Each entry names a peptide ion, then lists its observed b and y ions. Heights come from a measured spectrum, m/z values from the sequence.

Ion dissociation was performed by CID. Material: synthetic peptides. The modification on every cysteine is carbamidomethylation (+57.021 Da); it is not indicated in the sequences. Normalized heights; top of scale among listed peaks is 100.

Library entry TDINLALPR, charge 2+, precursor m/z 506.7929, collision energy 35
(175.119,4) "y1"
(217.082,12) "b2"
(228.650,4) "y4(2+)"
(272.172,69) "y2"
(330.166,11) "b3"
(385.256,73) "y3"
(398.756,22) "y7(2+)"
(444.209,16) "b4"
(456.293,100) "y4"
(557.293,45) "b5"
(569.377,23) "y5"
(628.330,35) "b6"
(683.420,45) "y6"
(741.414,37) "b7"
(796.504,26) "y7"

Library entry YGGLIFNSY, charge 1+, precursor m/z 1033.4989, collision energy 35
(383.156,4) "y3"
(391.198,30) "b4"
(504.282,69) "b5"
(530.225,50) "y4"
(643.309,33) "y5"
(651.350,100) "b6"
(756.393,4) "y6"
(765.393,63) "b7"
(813.414,11) "y7"
(852.425,78) "b8"
(870.436,9) "y8"

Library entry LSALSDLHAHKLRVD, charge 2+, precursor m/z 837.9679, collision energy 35
(272.160,2) "b3"
(385.245,4) "b4"
(389.214,25) "y3"
(419.748,1) "y7(2+)"
(472.277,2) "b5"
(502.298,37) "y4"
(523.275,61) "b10(2+)"
(544.820,23) "y9(2+)"
(587.304,17) "b6"
(602.333,6) "y10(2+)"
(630.393,36) "y5"
(643.864,4) "b12(2+)"
(645.849,9) "y11(2+)"
(700.388,9) "b7"
(702.391,18) "y12(2+)"
(721.915,95) "b13(2+)"
(737.910,34) "y13(2+)"
(767.452,72) "y6"
(771.449,100) "b14(2+)"
(781.426,63) "y14(2+)"
(908.484,32) "b9"
(975.548,52) "y8"
(1045.542,27) "b10"
(1088.632,74) "y9"
(1173.637,21) "b11"
(1203.659,15) "y10"
(1286.722,5) "b12"
(1290.691,16) "y11"

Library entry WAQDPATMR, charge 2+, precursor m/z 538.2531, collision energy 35
(175.119,2) "y1"
(258.124,28) "b2"
(288.152,3) "y5(2+)"
(306.159,8) "y2"
(386.182,17) "b3"
(407.207,9) "y3"
(409.695,22) "y7(2+)"
(445.213,2) "y8(2+)"
(478.244,3) "y4"
(501.209,40) "b4"
(575.297,81) "y5"
(669.299,2) "b6"
(690.324,54) "y6"
(770.347,6) "b7"
(818.383,100) "y7"
(889.420,18) "y8"
(901.387,4) "b8"

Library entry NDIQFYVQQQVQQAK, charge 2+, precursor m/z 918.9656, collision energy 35
(343.161,16) "b3"
(346.208,15) "y3"
(471.220,10) "b4"
(474.267,32) "y4"
(573.336,36) "y5"
(610.325,1) "y10(2+)"
(618.288,31) "b5"
(683.859,8) "y11(2+)"
(701.394,40) "y6"
(747.889,30) "y12(2+)"
(781.352,34) "b6"
(804.431,19) "y13(2+)"
(829.453,51) "y7"
(861.944,10) "y14(2+)"
(880.420,55) "b7"
(957.511,100) "y8"
(1008.479,23) "b8"
(1056.580,74) "y9"
(1136.537,27) "b9"
(1219.643,80) "y10"
(1264.596,24) "b10"
(1363.664,53) "b11"
(1366.711,55) "y11"
(1491.723,28) "b12"
(1494.770,21) "y12"
(1619.781,20) "b13"
(1690.818,20) "b14"

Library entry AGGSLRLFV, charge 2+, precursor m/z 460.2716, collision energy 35
(186.087,2) "b3"
(265.155,21) "y2"
(273.119,5) "b4"
(328.198,2) "b7(2+)"
(367.732,6) "y6(2+)"
(378.239,8) "y3"
(386.203,5) "b5"
(396.242,13) "y7(2+)"
(401.732,100) "b8(2+)"
(424.753,8) "y8(2+)"
(534.340,17) "y4"
(542.305,20) "b6"
(647.424,17) "y5"
(655.389,30) "b7"
(734.456,5) "y6"
(791.477,12) "y7"
(802.457,47) "b8"
(848.499,4) "y8"

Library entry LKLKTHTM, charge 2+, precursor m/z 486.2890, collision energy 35
(150.058,3) "y1"
(242.186,39) "b2"
(251.106,16) "y2"
(355.270,19) "b3"
(361.240,3) "b6(2+)"
(365.699,2) "y6(2+)"
(388.165,5) "y3"
(411.763,56) "b7(2+)"
(429.747,35) "y7(2+)"
(489.213,1) "y4"
(584.413,2) "b5"
(617.308,22) "y5"
(721.472,21) "b6"
(730.392,100) "y6"
(822.520,4) "b7"
(858.487,2) "y7"

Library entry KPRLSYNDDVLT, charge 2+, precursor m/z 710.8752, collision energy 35
(487.756,2) "b8(2+)"
(545.270,17) "b9(2+)"
(594.804,47) "b10(2+)"
(651.346,100) "b11(2+)"
(745.436,1) "b6"
(859.478,2) "b7"
(974.505,6) "b8"
(1089.532,5) "b9"
(1188.601,6) "b10"
(1195.595,2) "y10"

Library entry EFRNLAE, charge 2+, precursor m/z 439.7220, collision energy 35
(148.060,100) "y1"
(219.098,39) "y2"
(277.118,6) "b2"
(301.666,4) "y5(2+)"
(330.677,2) "b5(2+)"
(332.182,4) "y3"
(366.195,43) "b6(2+)"
(375.201,6) "y6(2+)"
(433.219,24) "b3"
(446.225,4) "y4"
(547.262,2) "b4"
(602.326,10) "y5"
(660.346,18) "b5"
(731.383,80) "b6"

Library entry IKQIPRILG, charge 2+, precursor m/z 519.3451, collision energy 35
(189.123,2) "y2"
(242.186,26) "b2"
(370.245,19) "b3"
(398.756,11) "y7(2+)"
(425.287,11) "b7(2+)"
(458.309,3) "y4"
(462.803,45) "y8(2+)"
(481.829,43) "b8(2+)"
(483.329,17) "b4"
(555.361,55) "y5"
(580.382,1) "b5"
(668.445,34) "y6"
(736.483,1) "b6"
(796.504,100) "y7"
(849.567,4) "b7"
(924.599,1) "y8"

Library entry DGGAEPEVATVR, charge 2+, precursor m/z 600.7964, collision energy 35
(230.077,7) "b3"
(274.187,1) "y2"
(301.114,10) "b4"
(375.235,5) "y3"
(386.222,3) "y7(2+)"
(430.157,41) "b5"
(446.272,9) "y4"
(450.743,2) "y8(2+)"
(514.772,2) "y10(2+)"
(545.341,1) "y5"
(755.321,6) "b8"
(771.436,100) "y7"
(826.358,4) "b9"
(900.479,18) "y8"
(927.405,1) "b10"
(971.516,2) "y9"

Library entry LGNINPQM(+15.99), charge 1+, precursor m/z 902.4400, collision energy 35
(294.112,2) "y2"
(391.165,100) "y3"
(505.208,29) "y4"
(512.283,9) "b5"
(609.336,4) "b6"
(618.292,3) "y5"
(732.334,3) "y6"
(737.394,23) "b7"